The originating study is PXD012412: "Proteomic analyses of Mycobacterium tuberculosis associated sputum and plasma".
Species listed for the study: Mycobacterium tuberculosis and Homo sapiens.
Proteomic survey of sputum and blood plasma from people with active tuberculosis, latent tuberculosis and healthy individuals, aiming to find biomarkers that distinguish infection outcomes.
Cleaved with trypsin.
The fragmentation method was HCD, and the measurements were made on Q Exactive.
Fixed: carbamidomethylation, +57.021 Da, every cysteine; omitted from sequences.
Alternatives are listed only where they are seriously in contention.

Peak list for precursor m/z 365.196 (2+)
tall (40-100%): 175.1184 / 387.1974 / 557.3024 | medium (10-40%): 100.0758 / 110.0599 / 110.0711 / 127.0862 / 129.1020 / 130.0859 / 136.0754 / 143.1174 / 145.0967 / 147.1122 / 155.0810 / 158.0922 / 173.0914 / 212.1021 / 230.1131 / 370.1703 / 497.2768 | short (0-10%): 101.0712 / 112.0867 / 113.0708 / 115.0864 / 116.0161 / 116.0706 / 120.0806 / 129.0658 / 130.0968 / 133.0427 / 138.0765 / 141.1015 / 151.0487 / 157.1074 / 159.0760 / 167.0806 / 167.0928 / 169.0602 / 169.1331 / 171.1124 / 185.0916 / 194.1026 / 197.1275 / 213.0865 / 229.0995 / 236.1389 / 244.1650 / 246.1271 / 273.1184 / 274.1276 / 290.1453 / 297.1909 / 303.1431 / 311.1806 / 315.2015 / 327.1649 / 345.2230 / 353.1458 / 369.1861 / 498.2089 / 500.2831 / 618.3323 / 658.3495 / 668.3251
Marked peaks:
y1 +R	175.1184
y2 +D	290.1453
y3 +P	387.1974
y4 +I	500.2831
y5 +G	557.3024
y6 +T	658.3495
b2 +AT	173.0914
b3 +G	230.1131
y1-H2O	157.1074
y1-NH3	158.0922
y2-NH3	273.1184
y3-H2O	369.1861
y3-NH3	370.1703
b2-H2O	155.0810
b3-H2O	212.1021
a2	145.0967
internal GI-CO	143.1174
internal TG	159.0760
internal GI	171.1124
internal PD-CO	185.0916
internal PD	213.0865
immonium R-NH3	112.0867
Hits: {"ATGIPDR": "99%"}
Modified residues: none | Bonds covered: 6 of 6 | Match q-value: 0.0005 | Order not fixed by the main ion series: none